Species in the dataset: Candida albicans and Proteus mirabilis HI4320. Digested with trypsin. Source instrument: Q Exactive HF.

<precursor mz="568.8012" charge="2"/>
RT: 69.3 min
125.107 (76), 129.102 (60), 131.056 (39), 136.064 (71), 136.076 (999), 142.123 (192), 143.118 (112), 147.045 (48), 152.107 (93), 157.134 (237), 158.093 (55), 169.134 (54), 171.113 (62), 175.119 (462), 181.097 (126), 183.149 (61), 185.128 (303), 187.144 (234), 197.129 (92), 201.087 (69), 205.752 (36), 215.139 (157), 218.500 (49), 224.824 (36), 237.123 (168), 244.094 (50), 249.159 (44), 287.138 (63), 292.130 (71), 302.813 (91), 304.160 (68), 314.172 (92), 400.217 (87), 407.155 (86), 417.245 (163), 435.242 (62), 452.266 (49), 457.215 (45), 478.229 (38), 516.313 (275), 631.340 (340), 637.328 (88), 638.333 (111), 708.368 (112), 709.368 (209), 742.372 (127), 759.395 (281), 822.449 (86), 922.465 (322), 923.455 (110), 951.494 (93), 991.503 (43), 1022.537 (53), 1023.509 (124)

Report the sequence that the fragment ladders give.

Since the precursor at m/z 568.8012 has charge 2+, its neutral mass is 1135.588 Da.

y series, read from the C-terminus, starting from water plus a proton (19.018):
y1 175.119: +156.101 = R
y2 304.160: +129.041 = E
y3 417.245: +113.085 = L/I
y4 516.313: +99.068 = V
y5 631.340: +115.027 = D
y6 759.395: +128.055 = Q
y7 922.465: +163.070 = Y
y8 1023.509: +101.044 = T
Taking the last y ion from MH+ leaves 113.09 = L/I

The peptide comes out as LTYQDVLER, calculated mass 1135.587 Da. The masses do not tell L from I, so that choice is not read from the ladders.

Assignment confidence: 0.99
Fragment annotation: 136.08 immonium Y, 175.12 y1, 631.34 y5, 922.47 y7, 759.40 y6, 516.31 y4, 187.14 a2, 417.25 y3, 215.14 b2, 742.37 y6-NH3, 1023.51 y8, 197.13 b2-H2O, 400.22 y3-NH3, 407.16 internal-YQD, 292.13 internal-YQ, 304.16 y2, 287.14 y2-NH3, 158.09 y1-NH3, 244.09 internal-QD